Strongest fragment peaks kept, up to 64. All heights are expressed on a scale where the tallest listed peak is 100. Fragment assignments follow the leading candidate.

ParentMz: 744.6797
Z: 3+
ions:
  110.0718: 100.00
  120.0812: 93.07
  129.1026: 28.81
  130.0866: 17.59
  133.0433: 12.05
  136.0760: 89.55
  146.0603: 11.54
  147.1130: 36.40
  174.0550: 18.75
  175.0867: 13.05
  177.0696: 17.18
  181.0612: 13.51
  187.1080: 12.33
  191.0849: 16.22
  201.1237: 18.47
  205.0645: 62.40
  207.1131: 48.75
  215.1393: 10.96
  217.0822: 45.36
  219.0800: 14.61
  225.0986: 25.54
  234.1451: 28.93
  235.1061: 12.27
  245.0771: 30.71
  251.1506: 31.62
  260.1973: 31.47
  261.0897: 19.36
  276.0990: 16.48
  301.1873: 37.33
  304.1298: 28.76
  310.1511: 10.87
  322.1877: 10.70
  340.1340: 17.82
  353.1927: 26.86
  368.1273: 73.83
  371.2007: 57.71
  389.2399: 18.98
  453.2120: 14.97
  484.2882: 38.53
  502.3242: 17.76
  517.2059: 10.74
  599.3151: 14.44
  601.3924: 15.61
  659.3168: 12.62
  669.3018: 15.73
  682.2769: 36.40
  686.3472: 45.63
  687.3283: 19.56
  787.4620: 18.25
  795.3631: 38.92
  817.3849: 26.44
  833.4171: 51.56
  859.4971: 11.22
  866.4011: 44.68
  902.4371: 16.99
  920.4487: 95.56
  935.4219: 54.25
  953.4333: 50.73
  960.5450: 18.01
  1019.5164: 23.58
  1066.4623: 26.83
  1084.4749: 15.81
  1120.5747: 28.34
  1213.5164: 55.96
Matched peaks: y1 +K at 147.1130 | y2 +S at 234.1451 | y3 +H at 371.2007 | y4 +L at 484.2882 | y5 +D at 599.3151 | y6 +S at 686.3472 | y7 +F at 833.4171 | y8 +S at 920.4487 | y9 +V at 1019.5164 | b2 +DE at 245.0771 | b6 at 682.2769 | b7 +L at 795.3631 | b8 +A at 866.4011 | b9 +S at 953.4333 | b10 +M at 1084.4749 | b11 +E at 1213.5164 | y1-H2O at 129.1026 | y1-NH3 at 130.0866 | y3-H2O at 353.1927 | y8-H2O at 902.4371 | b9-H2O at 935.4219 | b10-H2O at 1066.4623 | a2 at 217.0822 | int. VS at 187.1080 | int. SM-CO at 191.0849 | int. SF-CO at 207.1131 | int. SM at 219.0800 | int. HS at 225.0986 | int. SF at 235.1061 | int. HL at 251.1506 | int. ME at 261.0897 | int. TAH at 310.1511 | int. AHL at 322.1877 | int. SDLH at 453.2120 | imm. H at 110.0718 | imm. F at 120.0812
Peptide call: DEQTAHLASMEVSFSDLHSK
Conf.: confident, 99%
Mods: none
Calculated mass: 2231.0165 Da
Matched intensity: 65%
Backbone bonds with an ion: 15 of 19
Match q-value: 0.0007
Precursor neutral mass: 2231.017 Da

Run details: The study's record names Spodoptera frugiperda and Trichoplusia ni. The sample: strain: Sf21; material: cells; extract: tryptic peptides, high pH reversed-phase prefractionated; method: MaxQuant Andromeda peak list, HCD FTMS. The digesting enzyme was trypsin. These are deconvoluted peaks, so an ion of higher charge, the precursor included, can appear at its 1+ m/z.